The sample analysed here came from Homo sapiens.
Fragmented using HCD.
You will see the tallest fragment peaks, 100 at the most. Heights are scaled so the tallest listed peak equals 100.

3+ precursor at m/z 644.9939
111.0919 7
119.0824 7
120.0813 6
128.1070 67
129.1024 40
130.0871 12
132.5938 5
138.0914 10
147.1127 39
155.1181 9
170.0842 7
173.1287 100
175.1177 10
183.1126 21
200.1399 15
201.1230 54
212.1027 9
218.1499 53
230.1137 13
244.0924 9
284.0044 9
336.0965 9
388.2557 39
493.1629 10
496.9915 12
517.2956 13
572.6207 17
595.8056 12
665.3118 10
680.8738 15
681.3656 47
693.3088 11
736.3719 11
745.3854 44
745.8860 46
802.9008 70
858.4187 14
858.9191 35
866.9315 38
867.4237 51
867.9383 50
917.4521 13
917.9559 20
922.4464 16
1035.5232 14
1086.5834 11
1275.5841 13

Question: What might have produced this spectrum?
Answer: VTQDEGIRPSTTMEGLAK
Probability: 99%

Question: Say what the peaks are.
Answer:
y1-H2O: 129.1024
y1-NH3: 130.0871
y1: 147.1127
a2: 173.1287
b2-H2O: 183.1126
y2-H2O: 200.1399
b2: 201.1230
internal TQ-H2O: 212.1027
y2: 218.1499
internal TQ: 230.1137
internal QD: 244.0924
y4: 388.2557
y5: 517.2956
y11++: 595.8056
y13++: 680.8738
y14++: 745.3854
y14++ iso1: 745.8860
y15++: 802.9008
b16++: 858.4187
y16++: 866.9315
y17++: 917.4521
y17++ iso1: 917.9559

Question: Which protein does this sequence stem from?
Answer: 3-ketoacyl-CoA thiolase, peroxisomal (ACAA1, P09110), residues 242 to 259.